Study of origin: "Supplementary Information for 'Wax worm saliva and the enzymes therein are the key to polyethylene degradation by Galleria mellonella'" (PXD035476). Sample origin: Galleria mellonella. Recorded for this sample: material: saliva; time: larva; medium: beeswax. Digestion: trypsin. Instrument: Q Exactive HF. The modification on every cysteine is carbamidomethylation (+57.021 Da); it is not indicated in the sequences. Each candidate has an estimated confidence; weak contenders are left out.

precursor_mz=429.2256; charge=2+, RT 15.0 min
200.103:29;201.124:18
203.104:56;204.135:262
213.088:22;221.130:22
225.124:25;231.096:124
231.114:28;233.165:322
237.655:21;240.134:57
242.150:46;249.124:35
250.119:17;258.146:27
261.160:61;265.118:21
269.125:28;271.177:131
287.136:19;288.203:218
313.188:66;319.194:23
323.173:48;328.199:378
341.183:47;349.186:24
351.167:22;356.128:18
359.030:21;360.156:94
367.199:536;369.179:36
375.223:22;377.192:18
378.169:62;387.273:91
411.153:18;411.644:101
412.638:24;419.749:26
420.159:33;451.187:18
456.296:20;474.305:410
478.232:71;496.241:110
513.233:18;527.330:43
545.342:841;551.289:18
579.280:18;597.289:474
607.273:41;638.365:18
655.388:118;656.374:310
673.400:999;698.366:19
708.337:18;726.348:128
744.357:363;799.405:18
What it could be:
1. IFTEYGK | high, 99%
Modified residues: none; Precursor mass error: +4.2 ppm; Explained intensity: 34%; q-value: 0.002
Ions assigned: 367.199 is y3; 597.289 is y5; 744.357 is y6; 233.165 is a2; 204.135 is y2; 726.348 is y6-H2O; 496.241 is y4; 360.156 is internal FTE-H2O; 478.232 is y4-H2O; 378.169 is internal FTE; 261.160 is b2; 349.186 is y3-H2O; 579.280 is y5-H2O; 451.187 is internal TEYG
Probable second peptide in the scan: ALQASVLR, charge 2, m/z 429.27; its peaks: 288.203 is y2; 313.188 is b3; 387.273 is y3; 474.305 is y4; 545.342 is y5; 673.400 is y6